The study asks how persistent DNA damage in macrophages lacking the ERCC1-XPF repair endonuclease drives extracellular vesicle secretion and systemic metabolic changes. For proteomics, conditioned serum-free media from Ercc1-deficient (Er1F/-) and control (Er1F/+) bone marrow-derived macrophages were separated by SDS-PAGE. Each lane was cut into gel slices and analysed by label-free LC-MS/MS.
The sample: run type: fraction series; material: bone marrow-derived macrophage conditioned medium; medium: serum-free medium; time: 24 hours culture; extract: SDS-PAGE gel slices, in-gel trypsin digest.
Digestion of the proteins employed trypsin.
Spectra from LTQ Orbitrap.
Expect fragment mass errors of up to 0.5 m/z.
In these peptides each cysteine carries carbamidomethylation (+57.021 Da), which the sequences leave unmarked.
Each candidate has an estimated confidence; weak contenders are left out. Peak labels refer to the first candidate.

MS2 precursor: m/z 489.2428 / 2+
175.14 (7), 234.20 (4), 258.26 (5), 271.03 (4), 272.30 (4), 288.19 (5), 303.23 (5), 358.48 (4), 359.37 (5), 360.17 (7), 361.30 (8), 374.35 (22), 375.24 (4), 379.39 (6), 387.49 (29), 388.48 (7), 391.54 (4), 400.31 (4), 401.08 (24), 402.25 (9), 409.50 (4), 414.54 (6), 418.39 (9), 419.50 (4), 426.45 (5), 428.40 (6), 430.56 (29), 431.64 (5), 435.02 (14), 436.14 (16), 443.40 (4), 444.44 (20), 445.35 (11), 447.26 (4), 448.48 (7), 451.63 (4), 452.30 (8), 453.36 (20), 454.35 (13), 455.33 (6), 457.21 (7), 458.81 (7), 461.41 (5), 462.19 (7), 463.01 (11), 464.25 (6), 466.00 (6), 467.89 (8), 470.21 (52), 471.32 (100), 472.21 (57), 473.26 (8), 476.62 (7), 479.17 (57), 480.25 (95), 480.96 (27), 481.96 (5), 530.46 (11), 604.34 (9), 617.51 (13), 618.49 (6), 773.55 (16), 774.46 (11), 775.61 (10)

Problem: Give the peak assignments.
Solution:
- y2, 303.23
- y3, 374.35
- y5, 530.46
- y6, 617.51
- b4, 361.30
- b7, 604.34
- parent-H2O^2+, 480.25
- y3 13C, 375.24
- y6 13C, 618.49

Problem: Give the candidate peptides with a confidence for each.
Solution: DSGTSGVAQR (0.99)

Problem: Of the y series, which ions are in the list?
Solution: y2, y3, y5 and y6.

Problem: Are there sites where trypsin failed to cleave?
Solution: None present.

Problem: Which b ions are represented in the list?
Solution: b4 and b7.